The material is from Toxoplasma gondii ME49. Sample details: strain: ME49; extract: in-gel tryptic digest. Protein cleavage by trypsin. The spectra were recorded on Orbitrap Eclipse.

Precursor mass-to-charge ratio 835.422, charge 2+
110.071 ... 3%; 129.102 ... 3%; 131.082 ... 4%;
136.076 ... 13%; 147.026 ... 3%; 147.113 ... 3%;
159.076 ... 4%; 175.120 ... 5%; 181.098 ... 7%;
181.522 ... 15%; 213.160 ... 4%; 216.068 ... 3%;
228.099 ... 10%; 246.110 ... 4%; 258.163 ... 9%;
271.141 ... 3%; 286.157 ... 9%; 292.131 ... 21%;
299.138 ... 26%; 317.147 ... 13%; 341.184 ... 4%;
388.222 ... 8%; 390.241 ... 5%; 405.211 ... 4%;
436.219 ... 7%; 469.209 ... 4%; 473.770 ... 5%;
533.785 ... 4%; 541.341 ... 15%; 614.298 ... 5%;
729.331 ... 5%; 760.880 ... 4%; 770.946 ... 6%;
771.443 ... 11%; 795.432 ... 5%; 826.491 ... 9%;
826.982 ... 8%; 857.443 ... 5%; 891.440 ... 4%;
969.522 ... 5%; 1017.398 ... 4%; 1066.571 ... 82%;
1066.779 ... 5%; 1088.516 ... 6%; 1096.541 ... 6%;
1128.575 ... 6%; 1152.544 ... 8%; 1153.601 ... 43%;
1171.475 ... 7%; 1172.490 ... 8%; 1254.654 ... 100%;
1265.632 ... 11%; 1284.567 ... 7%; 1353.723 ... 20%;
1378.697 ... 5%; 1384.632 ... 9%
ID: SASAVTSPSSFLVSSSR 0.99
Modified residues: none
Formula: C70H116N20O27
Calculated monoisotopic mass: 1668.8319 Da
Cleavages seen: 10 of 16
Protein's organism: Toxoplasma gondii
Peak assignments: 131.082 -> a2 | 159.076 -> b2 | 175.120 -> y1 | 213.160 -> LV internal | 228.099 -> b3-18 | 246.110 -> b3 | 299.138 -> b4-18 | 317.147 -> b4 | 436.219 -> y4 | 533.785 -> y10^2 | 795.432 -> y7 | 969.522 -> y9 | 1066.571 -> y10 | 1153.601 -> y11 | 1254.654 -> y12 | 1353.723 -> y13